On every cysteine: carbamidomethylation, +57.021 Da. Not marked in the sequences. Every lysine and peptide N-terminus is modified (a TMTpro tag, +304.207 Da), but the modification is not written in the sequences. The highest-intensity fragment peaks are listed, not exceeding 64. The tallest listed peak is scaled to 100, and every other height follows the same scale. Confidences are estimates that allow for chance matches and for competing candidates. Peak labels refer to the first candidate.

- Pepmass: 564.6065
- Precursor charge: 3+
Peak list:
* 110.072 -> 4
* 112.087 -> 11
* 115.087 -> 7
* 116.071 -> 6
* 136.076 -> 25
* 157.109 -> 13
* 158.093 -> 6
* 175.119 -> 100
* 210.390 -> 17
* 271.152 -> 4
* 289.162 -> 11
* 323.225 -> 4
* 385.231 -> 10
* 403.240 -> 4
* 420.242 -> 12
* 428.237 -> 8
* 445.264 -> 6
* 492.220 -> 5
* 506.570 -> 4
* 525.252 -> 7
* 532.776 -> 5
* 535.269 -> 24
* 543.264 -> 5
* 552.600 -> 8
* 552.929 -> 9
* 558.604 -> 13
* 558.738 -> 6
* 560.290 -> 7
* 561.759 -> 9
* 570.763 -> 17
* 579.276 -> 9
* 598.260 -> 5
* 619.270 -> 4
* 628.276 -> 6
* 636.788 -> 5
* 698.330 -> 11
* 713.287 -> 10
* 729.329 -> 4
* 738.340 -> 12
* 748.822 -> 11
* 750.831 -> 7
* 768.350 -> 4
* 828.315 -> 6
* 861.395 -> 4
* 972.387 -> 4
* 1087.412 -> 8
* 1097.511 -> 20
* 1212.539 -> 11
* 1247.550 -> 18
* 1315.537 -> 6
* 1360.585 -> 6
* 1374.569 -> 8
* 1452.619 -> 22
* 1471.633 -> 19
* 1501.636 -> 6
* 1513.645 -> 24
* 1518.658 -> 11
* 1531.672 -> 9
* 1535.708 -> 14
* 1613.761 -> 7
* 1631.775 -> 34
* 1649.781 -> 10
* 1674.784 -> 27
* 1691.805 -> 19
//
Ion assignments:
175.119 → y1+ +R
445.264 → y3+ +NR
560.290 → y4+ +D
579.276 → y8++
636.788 → y9++ +D
420.242 → b1+ +D
535.269 → b2+ +D
698.330 → b3+ +Y
861.395 → b4+ +Y
1247.550 → b7+ +RDD
157.109 → y1-H2O+
158.093 → y1-NH3+
428.237 → y3-NH3+
543.264 → y4-NH3+
570.763 → y8-NH3++
628.276 → y9-NH3++
750.831 → b9-NH3++
558.604 → prec-H2O+++
1691.805 → prec+
598.260 → internal DYYR
112.087 → immonium R-NH3
136.076 → immonium Y
Rank 1: DDYYRDDNRR, probability 99%
Modified residues: only the fixed ones | Chemical formula: C64[13C]7H107N21[15N]2O25 | Monoisotopic mass: 1690.7984 Da | Backbone bonds with an ion: 7 of 9 | Source protein: Eukaryotic translation initiation factor 4B (EIF4B, A0A9F2R388) | Residues: 318-327 | Precursor neutral mass: 1690.798 Da | Residues whose order the peaks leave open: R5-D6, N8-R9

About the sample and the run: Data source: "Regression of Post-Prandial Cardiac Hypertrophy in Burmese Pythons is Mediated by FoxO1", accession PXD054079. organism=Python bivittatus. Experimental condition: material: heart ventricle tissue; mixed: pooled feeding timepoints (TMT multiplex). The peptides result from digestion with trypsin. These spectra were measured on Q Exactive HF-X. Note that fragments of known charge are reported as if singly charged.